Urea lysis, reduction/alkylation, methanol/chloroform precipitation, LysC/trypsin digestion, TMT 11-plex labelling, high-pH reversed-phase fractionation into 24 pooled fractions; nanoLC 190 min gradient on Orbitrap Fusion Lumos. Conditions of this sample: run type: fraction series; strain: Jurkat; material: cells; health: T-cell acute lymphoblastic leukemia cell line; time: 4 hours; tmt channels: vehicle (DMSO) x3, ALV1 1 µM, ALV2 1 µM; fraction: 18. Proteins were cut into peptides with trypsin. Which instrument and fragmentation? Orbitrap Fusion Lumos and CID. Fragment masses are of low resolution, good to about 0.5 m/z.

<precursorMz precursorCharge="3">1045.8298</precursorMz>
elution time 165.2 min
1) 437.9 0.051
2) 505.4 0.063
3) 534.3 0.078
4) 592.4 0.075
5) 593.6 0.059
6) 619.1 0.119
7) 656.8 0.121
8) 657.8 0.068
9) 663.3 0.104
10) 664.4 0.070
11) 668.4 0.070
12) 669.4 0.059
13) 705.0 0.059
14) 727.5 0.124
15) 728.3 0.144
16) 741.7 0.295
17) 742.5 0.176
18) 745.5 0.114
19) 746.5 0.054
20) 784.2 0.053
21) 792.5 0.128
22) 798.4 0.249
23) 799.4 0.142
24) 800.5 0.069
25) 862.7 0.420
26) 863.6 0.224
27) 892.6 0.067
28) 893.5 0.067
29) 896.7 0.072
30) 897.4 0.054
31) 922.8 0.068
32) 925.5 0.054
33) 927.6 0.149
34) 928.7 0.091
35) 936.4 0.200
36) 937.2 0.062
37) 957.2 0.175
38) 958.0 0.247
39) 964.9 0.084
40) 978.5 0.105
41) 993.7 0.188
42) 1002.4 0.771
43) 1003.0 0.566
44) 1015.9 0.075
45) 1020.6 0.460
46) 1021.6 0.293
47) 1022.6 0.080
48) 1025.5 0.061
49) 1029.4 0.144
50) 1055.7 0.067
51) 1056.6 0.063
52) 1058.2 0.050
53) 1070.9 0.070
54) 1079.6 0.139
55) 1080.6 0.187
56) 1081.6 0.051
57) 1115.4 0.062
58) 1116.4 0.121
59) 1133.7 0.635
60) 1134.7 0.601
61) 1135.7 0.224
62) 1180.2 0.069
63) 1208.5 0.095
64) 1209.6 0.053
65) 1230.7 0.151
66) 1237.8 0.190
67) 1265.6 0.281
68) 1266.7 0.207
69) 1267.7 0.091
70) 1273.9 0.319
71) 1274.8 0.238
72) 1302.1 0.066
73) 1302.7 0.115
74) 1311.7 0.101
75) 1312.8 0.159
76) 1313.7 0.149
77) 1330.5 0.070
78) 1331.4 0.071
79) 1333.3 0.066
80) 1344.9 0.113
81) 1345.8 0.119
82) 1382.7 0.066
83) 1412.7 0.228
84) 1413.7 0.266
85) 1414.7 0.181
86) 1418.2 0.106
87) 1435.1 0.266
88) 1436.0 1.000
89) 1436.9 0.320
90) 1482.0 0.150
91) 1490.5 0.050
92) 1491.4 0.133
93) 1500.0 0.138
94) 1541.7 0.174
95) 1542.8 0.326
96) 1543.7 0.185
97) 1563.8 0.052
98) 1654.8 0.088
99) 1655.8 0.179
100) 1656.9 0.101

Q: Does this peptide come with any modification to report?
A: The answer is yes: a TMT 6/10/11-plex tag on the N-terminus and carbamidomethylation on C24.

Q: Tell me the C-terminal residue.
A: Arginine [R].

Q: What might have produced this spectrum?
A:
#1 [+229.1629]-GSVGAGSFQLPGGHLEFGETWEEC[+57.0215]AQR (confident, 99%)

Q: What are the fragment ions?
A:
y4	534.3
y5	663.3
b7-H2O	727.5
b14++	741.7
b7	745.5
b7 iso1	746.5
y6	792.5
b15++	798.4
b16++	862.7
b8	892.6
y14++	896.7
b17++	936.4
b18++	964.9
y7	978.5
y17++	1002.4
b9	1020.6
b9 iso1	1021.6
b19++	1029.4
y8 or b20++	1079.6
b10	1133.7
y9	1208.5
y9 iso1	1209.6
b11	1230.7
y10	1265.6
y10 iso1	1266.7
b13	1344.9
b13 iso1	1345.8
y11	1412.7
y12	1541.7
y13	1654.8

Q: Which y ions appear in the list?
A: y4, y5, y6, y7, y9, y10, y11, y12, y13, y14 and y17.

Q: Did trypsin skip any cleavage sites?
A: Missed sites: 0.